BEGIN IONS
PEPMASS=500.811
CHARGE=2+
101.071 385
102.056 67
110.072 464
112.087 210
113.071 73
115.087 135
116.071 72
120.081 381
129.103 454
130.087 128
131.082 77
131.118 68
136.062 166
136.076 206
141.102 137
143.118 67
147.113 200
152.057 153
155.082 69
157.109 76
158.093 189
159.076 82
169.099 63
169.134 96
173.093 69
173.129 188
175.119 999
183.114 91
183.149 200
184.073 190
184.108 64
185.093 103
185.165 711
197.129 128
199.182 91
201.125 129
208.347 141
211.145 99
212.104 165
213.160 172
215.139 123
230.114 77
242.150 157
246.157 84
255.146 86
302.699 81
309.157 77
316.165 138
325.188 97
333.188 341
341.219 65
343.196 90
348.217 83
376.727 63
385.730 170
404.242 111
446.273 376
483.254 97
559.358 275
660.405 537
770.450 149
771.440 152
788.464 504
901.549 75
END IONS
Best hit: VLQTLISAR, very strong
Modified residues: none | Protein: Eukaryotic translation initiation factor 3 subunit C (nip-1, Q7SBD4) | Protein's organism: Neurospora crassa | Neutral mass: 999.607 Da
Explained peaks: 175.119 y1 +R; 246.157 y2 +A; 333.188 y3 +S; 446.273 y4 +I; 559.358 y5 +L; 660.405 y6 +T; 788.464 y7 +Q; 901.549 y8 +L; 213.160 b2 +VL; 341.219 b3 +Q; 157.109 y1-H2O; 158.093 y1-NH3; 316.165 y3-NH3; 770.450 y7-H2O; 771.440 y7-NH3; 385.730 y7-H2O(2+); 185.165 a2; 131.082 int SA-CO; 159.076 int SA; 173.129 int IS-CO; 183.114 int IS-H2O; 197.129 int TL-H2O; 201.125 int IS; 212.104 int QT-H2O; 215.139 int TL; 230.114 int QT; 242.150 int LQ; 325.188 int LQT-H2O; 343.196 int LQT; 101.071 imm(Q); 112.087 imm(R-NH3)

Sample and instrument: Species sampled: Neurospora crassa. The sample: strain: FGSC 2489; genotype: wild type; medium: Vogel's salts, pre-grown on 2% sucrose; treatment: glucomannodextrins; dose: 2 mM; time: 2 minute; extract: IMAC phosphopeptide enrichment. Proteolysis: trypsin. The instrument used was Q Exactive.